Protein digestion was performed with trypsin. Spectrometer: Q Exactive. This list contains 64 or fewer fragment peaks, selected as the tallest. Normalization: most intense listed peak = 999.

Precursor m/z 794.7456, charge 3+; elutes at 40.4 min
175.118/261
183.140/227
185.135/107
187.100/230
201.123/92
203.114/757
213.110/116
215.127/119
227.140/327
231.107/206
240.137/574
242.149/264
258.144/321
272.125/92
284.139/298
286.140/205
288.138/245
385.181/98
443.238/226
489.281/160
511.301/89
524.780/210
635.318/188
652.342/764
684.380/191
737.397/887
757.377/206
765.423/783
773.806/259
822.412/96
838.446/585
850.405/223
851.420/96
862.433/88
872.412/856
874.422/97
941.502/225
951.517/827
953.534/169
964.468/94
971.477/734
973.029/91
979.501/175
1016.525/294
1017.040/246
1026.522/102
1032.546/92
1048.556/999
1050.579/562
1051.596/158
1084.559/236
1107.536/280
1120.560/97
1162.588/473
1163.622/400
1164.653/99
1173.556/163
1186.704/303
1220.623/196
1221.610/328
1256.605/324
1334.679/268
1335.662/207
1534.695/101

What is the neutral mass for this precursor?
From (m/z − 1.00728) × 3 we get 2381.215 Da.

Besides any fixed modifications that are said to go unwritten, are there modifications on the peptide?
Modifications to report: none.

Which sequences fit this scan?
1) GSILDEVHQQINPWIYQVSR (prob. 0.99)

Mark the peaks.
y1 175.118; y4 489.281; y5 652.342; y6 765.423; y7 951.517; y8 1048.556; y8 2+ 524.780; y9 1162.588; b3 258.144; b8 851.420; b9 979.501; b10 1107.536; b11 1220.623; b12 1334.679; y5-NH3 635.318; b3-H2O 240.137

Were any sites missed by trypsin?
No, none.

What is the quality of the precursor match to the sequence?
Calculated m/z: 794.7449; error: +0.9 ppm.

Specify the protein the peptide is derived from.
Alpha-mannosidase (A0A804KEK8, Musa acuminata), residues 683 to 702; number of other genes with the same peptide: 3.